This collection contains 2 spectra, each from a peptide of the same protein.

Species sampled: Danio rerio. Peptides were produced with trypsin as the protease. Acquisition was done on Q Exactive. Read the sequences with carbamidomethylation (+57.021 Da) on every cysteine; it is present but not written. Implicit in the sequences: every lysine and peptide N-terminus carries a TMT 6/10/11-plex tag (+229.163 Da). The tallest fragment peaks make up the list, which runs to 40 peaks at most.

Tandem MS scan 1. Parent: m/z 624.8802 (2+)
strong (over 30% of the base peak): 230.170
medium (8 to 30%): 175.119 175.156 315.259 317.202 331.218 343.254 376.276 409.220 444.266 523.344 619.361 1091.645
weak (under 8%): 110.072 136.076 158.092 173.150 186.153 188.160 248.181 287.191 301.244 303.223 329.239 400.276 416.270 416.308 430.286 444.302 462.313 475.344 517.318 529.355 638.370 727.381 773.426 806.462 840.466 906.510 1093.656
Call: LSSLGGEK
How sure: secure
Other contenders: none found
Fragment ions: 230.170 -> whole tag | 376.276 -> y1 | 343.254 -> b1 | 315.259 -> a1 | 619.361 -> y4 | 517.318 -> b3 | 906.510 -> y7 | 430.286 -> b2

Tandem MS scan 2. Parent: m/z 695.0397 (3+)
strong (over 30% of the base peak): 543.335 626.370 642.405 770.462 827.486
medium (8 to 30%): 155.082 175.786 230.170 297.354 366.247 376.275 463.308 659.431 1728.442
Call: ALEVQGPVTDMSYSK
How sure: secure
Other contenders: none found
Fragment ions: 543.335 -> b3 | 642.405 -> b4 | 770.462 -> b5 | 827.486 -> b6 | 626.370 -> y3 | 376.275 -> y1 | 230.170 -> whole tag | 463.308 -> y2 | 155.082 -> int GP

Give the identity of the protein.
WD repeat domain 1 (wdr1, Q7ZVQ3).

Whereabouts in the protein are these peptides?
LSSLGGEK (224-231), ALEVQGPVTDMSYSK (485-499).

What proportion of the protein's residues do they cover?
They cover 23 of 606 residues (4%).